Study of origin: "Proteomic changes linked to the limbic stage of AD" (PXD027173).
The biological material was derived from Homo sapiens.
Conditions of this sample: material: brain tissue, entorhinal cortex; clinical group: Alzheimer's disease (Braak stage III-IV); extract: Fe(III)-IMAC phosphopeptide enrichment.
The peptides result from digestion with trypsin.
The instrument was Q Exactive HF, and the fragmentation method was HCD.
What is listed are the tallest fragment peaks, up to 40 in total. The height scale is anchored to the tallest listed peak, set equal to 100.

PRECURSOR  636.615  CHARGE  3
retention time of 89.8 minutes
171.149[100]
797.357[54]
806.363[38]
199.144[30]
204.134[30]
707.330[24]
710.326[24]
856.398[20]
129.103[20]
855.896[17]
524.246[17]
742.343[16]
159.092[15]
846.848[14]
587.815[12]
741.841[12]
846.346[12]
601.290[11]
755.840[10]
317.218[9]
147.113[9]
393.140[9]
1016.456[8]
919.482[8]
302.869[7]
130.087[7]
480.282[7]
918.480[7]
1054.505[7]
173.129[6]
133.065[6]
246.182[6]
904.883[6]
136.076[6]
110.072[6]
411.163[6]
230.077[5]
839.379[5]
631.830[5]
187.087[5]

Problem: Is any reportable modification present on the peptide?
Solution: Yes, as follows: phosphorylation on S4.

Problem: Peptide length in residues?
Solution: A total of 16 residues.

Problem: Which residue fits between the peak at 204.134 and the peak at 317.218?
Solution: Delta = 113.084; match: leucine or isoleucine (L/I) (residue mass 113.084).

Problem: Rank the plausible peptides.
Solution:
1. VVES(ph)PDFSKDEDYLGK 0.99

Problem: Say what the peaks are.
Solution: 129.103 (y1-H2O), 130.087 (y1-NH3), 136.076 (Y immonium), 147.113 (y1), 171.149 (a2), 199.144 (b2), 204.134 (y2), 317.218 (y3), 480.282 (y4), 601.290 (y10^2+), 707.330 (y12^2+), 741.841 (y13-H3PO4^2+), 742.343 (y13-H3PO4^2+ isotope), 806.363 (y14-H3PO4^2+), 839.379 (y7), 846.346 (y14-H2O^2+), 846.848 (y14-H2O^2+ isotope), 855.896 (y15-H3PO4^2+), 856.398 (y15-H3PO4^2+ isotope), 904.883 (y15^2+), 1054.505 (y9)

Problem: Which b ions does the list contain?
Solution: b2.